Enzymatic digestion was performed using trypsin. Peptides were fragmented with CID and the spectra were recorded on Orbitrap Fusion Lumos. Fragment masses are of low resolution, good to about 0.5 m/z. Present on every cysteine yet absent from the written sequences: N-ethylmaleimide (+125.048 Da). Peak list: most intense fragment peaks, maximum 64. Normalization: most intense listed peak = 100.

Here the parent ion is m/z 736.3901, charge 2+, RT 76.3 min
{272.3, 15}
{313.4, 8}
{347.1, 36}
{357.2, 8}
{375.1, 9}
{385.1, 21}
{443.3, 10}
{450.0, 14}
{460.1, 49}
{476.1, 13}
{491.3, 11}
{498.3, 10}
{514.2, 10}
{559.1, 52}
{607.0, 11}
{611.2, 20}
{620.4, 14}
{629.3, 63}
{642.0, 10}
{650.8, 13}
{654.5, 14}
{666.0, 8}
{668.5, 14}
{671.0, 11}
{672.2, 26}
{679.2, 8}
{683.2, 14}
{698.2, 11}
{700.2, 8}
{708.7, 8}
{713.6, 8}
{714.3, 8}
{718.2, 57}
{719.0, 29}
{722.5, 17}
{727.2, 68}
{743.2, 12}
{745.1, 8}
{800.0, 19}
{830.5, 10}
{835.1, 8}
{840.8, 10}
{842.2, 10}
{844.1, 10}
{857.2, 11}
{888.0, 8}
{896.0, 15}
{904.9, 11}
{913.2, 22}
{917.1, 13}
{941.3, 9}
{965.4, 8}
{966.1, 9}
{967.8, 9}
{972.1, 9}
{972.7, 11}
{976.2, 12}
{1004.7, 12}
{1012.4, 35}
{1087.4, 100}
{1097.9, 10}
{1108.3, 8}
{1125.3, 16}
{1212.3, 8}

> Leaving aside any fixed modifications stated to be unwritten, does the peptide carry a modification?
No modifications to list.

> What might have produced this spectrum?
DVGIDDNAIVLTAR (confident, 99%)

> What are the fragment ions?
y3 +TAR 347.1, y4 +L 460.1, y5 +V 559.1, y6 +I 672.2, y7 +A 743.2, y8 +N 857.2, y10 +DD 1087.4, y12^2 +GI 629.3, b4 385.1, b8 800.0, b9 +I 913.2, b10 +V 1012.4, b11 +L 1125.3, b11-17 1108.3, a4 357.2, parent-18^2 727.2